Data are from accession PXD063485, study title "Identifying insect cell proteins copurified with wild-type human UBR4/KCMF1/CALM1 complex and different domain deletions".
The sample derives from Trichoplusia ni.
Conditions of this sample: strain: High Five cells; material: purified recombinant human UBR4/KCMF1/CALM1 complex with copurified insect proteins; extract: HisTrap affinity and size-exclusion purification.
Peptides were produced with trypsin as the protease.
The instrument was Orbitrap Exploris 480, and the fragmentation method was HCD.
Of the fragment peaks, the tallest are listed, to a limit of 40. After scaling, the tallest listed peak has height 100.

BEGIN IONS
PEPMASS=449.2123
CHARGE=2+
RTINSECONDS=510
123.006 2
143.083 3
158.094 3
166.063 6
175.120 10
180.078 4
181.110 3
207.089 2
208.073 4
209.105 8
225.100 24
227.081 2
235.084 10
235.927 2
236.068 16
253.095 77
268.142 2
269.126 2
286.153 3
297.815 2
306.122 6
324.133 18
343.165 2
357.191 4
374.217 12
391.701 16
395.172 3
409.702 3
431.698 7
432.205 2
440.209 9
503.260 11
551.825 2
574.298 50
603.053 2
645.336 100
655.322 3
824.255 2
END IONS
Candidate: DHAAEAQR
Assignment confidence: 99%
PTMs: none
Monoisotopic mass: 896.4100 Da
Error: +0.0 ppm
Share of listed intensity explained: 85%
Bond coverage: 6 of 7
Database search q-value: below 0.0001
From protein: Rab GTPase-binding effector protein 1 isoform X1 (LOC113502180, A0A7E5WFD3)
Location: 298-305
Precursor neutral mass: 896.410 Da
Stretches of unproven order: A6-Q7
Interpreted peaks: [(175.120, "y1"), (374.217, "y3"), (503.260, "y4"), (574.298, "y5"), (645.336, "y6"), (391.701, "y7++"), (253.095, "b2"), (324.133, "b3"), (395.172, "b4"), (158.094, "y1-NH3"), (286.153, "y2-NH3"), (357.191, "y3-NH3"), (235.084, "b2-H2O"), (306.122, "b3-H2O"), (225.100, "a2"), (440.209, "precursor-H2O++"), (143.083, "internal-AA"), (181.110, "internal-HA-CO"), (209.105, "internal-HA"), (343.165, "internal-AAEA")]